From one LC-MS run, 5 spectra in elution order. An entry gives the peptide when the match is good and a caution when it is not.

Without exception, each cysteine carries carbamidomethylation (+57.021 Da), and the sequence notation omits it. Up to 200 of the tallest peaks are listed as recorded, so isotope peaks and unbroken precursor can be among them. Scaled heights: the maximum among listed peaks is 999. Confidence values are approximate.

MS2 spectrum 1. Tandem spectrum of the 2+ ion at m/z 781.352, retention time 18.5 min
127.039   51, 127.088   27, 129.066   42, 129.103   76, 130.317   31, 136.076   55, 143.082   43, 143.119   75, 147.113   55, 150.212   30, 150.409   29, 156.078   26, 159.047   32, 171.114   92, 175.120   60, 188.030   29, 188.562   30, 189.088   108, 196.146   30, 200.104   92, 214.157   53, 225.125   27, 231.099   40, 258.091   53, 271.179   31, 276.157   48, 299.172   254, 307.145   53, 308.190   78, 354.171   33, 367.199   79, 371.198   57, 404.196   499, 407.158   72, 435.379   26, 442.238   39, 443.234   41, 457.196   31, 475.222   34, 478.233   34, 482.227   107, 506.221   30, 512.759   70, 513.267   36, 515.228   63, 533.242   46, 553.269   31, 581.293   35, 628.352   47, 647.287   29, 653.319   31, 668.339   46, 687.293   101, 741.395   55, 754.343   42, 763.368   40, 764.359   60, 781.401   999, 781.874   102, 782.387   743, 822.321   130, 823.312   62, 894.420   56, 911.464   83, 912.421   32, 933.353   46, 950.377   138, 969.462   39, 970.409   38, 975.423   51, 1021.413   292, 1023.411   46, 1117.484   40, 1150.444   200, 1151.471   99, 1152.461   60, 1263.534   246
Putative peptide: VAQLEAQCQ[Deamidated]EPCK [98%]
Formula: C63H104N18O24S2
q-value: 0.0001
Species: Homo sapiens
Labelled peaks: y1-H2O = 129.103, a2 = 143.119, y1 = 147.113, b2 = 171.114, AQ internal = 200.104, PC internal = 258.091, a3 = 271.179, b3 = 299.172, y2 = 307.145, y3 = 404.196, y4-H2O = 515.228, y4 = 533.242, y11-H2O++ = 687.293, y6 = 822.321, y7-NH3 = 933.353, y7 = 950.377, y8 = 1021.413, y9 = 1150.444, y10 = 1263.534

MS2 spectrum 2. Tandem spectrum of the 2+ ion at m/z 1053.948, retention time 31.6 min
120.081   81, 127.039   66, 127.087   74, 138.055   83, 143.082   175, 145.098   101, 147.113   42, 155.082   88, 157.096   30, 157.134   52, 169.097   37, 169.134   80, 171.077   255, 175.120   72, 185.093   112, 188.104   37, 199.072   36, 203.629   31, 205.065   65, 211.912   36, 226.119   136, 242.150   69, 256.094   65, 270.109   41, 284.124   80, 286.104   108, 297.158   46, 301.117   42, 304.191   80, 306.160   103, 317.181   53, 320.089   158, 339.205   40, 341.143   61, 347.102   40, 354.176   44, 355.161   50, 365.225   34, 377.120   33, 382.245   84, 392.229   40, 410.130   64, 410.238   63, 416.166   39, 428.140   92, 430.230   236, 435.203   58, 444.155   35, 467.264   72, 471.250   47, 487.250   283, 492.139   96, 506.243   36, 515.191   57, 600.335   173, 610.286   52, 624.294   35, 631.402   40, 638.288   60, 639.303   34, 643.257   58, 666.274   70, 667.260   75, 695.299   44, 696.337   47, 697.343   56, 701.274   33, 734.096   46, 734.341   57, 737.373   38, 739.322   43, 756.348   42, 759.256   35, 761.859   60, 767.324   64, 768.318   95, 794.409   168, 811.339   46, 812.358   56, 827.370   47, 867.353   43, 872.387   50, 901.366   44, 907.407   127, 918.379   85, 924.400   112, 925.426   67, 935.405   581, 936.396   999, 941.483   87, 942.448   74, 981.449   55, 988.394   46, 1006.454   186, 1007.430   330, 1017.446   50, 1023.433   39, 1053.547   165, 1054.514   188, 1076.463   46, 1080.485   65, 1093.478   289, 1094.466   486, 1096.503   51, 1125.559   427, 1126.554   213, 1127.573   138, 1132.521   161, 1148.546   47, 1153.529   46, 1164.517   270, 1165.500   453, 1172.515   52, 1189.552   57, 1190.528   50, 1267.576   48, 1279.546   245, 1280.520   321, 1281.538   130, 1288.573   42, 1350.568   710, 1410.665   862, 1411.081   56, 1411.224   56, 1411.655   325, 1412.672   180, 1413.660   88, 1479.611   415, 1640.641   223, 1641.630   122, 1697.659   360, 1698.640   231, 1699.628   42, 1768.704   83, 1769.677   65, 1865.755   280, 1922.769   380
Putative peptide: no confident match

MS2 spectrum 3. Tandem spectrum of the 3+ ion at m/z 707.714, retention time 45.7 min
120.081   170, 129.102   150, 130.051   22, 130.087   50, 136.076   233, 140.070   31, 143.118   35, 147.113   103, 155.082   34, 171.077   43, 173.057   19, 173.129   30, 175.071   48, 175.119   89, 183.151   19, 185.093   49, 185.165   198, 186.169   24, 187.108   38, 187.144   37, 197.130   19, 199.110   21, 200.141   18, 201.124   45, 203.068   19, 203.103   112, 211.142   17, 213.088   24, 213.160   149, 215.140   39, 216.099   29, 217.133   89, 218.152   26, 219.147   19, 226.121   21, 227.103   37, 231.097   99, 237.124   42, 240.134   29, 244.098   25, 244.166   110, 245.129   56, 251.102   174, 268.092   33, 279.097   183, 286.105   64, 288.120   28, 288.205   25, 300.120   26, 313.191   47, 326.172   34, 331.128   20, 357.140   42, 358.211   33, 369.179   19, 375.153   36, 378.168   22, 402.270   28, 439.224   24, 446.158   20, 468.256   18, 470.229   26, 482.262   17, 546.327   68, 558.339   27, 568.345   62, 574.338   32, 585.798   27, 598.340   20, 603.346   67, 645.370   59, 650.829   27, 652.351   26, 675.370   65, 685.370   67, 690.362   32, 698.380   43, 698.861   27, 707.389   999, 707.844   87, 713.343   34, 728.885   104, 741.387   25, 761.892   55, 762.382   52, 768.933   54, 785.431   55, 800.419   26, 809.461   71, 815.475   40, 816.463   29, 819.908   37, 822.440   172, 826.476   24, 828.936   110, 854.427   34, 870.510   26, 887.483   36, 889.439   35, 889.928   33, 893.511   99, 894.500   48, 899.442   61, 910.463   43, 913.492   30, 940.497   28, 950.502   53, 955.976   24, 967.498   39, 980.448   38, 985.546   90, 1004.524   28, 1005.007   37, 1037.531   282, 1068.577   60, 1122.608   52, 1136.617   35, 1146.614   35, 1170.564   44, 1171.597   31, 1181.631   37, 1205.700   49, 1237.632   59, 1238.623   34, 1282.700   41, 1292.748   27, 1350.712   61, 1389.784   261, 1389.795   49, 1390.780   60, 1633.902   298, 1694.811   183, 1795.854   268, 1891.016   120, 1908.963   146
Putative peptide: TQ[Deamidated]GSLPFPSPSKPVEPLNPK [98%]
Formula: C97H153N23O30
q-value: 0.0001
Species: Homo sapiens
Labelled peaks: F immonium = 120.081, y1-H2O = 129.102, y1-NH3 = 130.087, y1 = 147.113, a2 = 203.103, b2-H2O = 213.088, b2 = 231.097, y2 = 244.166, b3 = 288.120, PSK internal = 313.191, PVE internal = 326.172, b4-H2O = 357.140, y3 = 358.211, PSPS internal = 369.179, b4 = 375.153, b5-H2O = 470.229, y5 = 568.345, y11++ = 603.346, y14++ = 768.933, y8 = 893.511, y11 = 1205.700, y12 = 1292.748, y13 = 1389.784, y13 isotope = 1390.780, y15 = 1633.902, y18 = 1891.016

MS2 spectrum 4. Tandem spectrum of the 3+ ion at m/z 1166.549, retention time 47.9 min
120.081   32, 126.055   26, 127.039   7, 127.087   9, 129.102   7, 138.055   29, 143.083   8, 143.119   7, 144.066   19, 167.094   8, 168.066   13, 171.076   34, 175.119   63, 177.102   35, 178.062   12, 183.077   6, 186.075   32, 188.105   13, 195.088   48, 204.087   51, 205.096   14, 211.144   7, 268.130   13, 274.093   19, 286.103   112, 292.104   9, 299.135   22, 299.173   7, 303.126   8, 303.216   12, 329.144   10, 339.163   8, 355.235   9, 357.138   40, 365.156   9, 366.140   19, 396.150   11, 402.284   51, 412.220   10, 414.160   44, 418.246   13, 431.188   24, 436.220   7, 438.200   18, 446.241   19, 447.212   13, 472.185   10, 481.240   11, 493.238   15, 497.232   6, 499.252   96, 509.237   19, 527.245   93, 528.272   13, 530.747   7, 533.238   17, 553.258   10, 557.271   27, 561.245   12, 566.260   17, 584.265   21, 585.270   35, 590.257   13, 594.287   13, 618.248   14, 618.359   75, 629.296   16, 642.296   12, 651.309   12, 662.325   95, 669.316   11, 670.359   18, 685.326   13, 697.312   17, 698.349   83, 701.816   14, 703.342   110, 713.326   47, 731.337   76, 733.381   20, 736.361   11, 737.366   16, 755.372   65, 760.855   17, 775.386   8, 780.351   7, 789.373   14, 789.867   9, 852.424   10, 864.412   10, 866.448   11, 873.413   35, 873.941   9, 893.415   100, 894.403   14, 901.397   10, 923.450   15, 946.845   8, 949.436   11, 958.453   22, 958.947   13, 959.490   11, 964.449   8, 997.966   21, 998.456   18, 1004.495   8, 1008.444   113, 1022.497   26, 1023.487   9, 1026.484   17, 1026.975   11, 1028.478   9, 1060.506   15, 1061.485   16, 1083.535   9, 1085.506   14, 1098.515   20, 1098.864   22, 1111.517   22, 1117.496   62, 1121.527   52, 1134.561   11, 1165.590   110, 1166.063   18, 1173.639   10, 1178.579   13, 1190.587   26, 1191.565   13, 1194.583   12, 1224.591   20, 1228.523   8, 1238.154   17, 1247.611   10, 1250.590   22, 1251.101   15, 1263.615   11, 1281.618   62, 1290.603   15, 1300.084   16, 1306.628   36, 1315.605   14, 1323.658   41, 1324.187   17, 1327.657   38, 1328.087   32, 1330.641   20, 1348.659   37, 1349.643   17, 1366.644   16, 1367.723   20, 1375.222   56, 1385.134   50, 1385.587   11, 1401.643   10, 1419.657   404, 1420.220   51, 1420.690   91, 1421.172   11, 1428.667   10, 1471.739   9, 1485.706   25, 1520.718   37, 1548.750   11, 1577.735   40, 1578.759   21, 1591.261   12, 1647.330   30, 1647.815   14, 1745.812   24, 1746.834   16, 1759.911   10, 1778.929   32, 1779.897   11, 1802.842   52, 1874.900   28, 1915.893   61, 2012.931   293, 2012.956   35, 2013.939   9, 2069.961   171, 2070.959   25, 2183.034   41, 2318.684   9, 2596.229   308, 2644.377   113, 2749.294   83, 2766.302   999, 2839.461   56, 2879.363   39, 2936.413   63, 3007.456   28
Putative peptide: GFP[Oxidation]GDAGLP[Oxidation]GPP[Oxidation]GFLGPP[Oxidation]GPAGTP[Oxidation]GQIDCDTDVKR [60%]
Labelled peaks: F immonium = 120.081, y1 = 175.119, a2 = 177.102, b2 = 205.096, P[Oxidation]GP internal = 268.130, P[Oxidation]GD internal = 286.103, P[Oxidation]GQ internal = 299.135, GQI internal = 299.173, y2 = 303.216, GTP[Oxidation]G internal = 329.144, P[Oxidation]GDA internal = 357.138, y3 = 402.284, P[Oxidation]GQI internal = 412.220, PP[Oxidation]GPA internal = 436.220, P[Oxidation]GPP[Oxidation]G internal = 438.200, y7++ = 447.212, b5-H2O = 472.185, PP[Oxidation]GPAG internal = 493.238, P[Oxidation]GQID internal = 527.245, P[Oxidation]GPP[Oxidation]GF internal = 585.270, a7 = 590.257, b7 = 618.248, y5 = 618.359, y12-NH3++ = 701.816, a8 = 703.342, b8-H2O = 713.326, b8 = 731.337, y6 = 733.381, y13++ = 760.855, y14-H2O++ = 780.351, y14++ = 789.373, y16-H2O++ = 864.412, y16++ = 873.413, y7 = 893.415, b10 = 901.397, y18-H2O++ = 949.436, y18++ = 958.453, y18++ isotope = 958.947, y19-H2O++ = 997.966, y8 = 1008.444, y20-H2O++ = 1026.484, y33+++ = 1098.515, b12 = 1111.517, y9 = 1121.527, y24++ = 1250.590, y24++ isotope = 1251.101, y25-NH3++ = 1290.603, b14 = 1315.605, y12-H2O = 1401.643, y12 = 1419.657, b15 = 1428.667, b16 = 1485.706, y13 = 1520.718, y14 = 1577.735, y16 = 1745.812, y17 = 1802.842, y18 = 1915.893, y19 = 2012.931, y19 isotope = 2013.939, y20 = 2069.961, y20 isotope = 2070.959, y21 = 2183.034, y27-H2O = 2749.294

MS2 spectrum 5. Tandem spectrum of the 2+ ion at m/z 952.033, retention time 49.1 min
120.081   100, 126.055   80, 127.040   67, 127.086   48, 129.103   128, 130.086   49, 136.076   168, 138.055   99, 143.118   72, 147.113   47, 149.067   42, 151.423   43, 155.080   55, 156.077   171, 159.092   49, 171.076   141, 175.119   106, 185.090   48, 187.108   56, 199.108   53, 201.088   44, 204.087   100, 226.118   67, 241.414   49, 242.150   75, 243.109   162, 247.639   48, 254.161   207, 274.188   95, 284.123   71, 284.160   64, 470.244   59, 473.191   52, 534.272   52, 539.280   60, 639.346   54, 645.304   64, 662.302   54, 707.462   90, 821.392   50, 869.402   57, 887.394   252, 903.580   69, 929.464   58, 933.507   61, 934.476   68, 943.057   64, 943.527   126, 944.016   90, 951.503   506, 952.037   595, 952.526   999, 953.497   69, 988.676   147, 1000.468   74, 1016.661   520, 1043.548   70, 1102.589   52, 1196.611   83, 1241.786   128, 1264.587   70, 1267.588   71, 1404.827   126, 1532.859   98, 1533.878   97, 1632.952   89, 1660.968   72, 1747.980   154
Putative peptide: RPGIIVAPVLPGAYQQSH [85%]
Formula: C87H139N25O23
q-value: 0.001
Species: Homo sapiens
Labelled peaks: PG-CO internal = 127.086, Y immonium = 136.076, PG internal = 155.080, y1 = 156.077, PGA internal = 226.118, y2 = 243.109, b2 = 254.161, PGAYQQ internal = 645.304, y5 = 662.302, b7 = 707.462, y8-H2O = 869.402, y8 = 887.394, b9 = 903.580, precursor-NH3++ = 943.527, precursor++ = 952.037, y9 = 1000.468, b10 = 1016.661, y11 = 1196.611, b13 = 1241.786, b14 = 1404.827, a16 = 1632.952, b16 = 1660.968, b17 = 1747.980

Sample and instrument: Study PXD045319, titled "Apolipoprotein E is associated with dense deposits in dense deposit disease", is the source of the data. This one is from Homo sapiens. Recorded for this sample: material: laser-microdissected glomeruli (FFPE kidney biopsy). Cleaved with trypsin.